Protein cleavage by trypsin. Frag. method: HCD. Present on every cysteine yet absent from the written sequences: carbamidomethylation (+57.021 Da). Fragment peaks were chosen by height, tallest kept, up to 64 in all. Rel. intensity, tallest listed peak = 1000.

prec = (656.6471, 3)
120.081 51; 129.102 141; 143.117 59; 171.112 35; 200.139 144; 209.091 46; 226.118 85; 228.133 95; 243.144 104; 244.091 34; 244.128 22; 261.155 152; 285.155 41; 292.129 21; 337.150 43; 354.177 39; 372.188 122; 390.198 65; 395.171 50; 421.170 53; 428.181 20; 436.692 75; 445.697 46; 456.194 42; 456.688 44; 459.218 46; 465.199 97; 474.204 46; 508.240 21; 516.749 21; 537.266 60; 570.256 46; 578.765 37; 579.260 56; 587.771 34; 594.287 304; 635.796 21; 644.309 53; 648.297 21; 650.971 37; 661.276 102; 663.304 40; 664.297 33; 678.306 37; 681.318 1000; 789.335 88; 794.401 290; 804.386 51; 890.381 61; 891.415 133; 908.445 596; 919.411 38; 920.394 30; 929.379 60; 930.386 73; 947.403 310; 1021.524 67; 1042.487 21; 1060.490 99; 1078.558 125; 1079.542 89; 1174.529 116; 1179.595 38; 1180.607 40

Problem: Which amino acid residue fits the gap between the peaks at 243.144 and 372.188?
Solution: The residue mass of glutamate (E) is 129.043, which matches the gap of 129.044.

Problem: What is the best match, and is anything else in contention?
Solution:
* NKESSDQTGINISGFENK | 99%

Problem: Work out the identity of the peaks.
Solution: 261.155 -> y2; 390.198 -> y3; 537.266 -> y4; 594.287 -> y5; 681.318 -> y6; 794.401 -> y7; 908.445 -> y8; 1021.524 -> y9; 1078.558 -> y10; 1179.595 -> y11; 243.144 -> b2; 372.188 -> b3; 459.218 -> b4; 661.276 -> b6; 789.335 -> b7; 395.171 -> b7(2+); 890.381 -> b8; 445.697 -> b8(2+); 947.403 -> b9; 474.204 -> b9(2+); 1060.490 -> b10; 1174.529 -> b11; 587.771 -> b11(2+); 644.309 -> b12(2+); 129.102 -> y1-H2O; 244.128 -> y2-NH3; 663.304 -> y6-H2O; 664.297 -> y6-NH3; 891.415 -> y8-NH3; 226.118 -> b2-NH3; 354.177 -> b3-H2O; 436.692 -> b8-H2O(2+); 465.199 -> b9-H2O(2+); 578.765 -> b11-H2O(2+); 579.260 -> b11-NH3(2+); 635.796 -> b12-NH3(2+); 919.411 -> a9; 650.971 -> precursor-NH3(3+); 143.117 -> int. GI-CO; 171.112 -> int. GI; 200.139 -> int. IN-CO; 228.133 -> int. IN; 244.091 -> int. DQ; 285.155 -> int. GIN; 292.129 -> int. SGF; 421.170 -> int. SGFE; 120.081 -> imm(F); 1180.607 -> y11 13C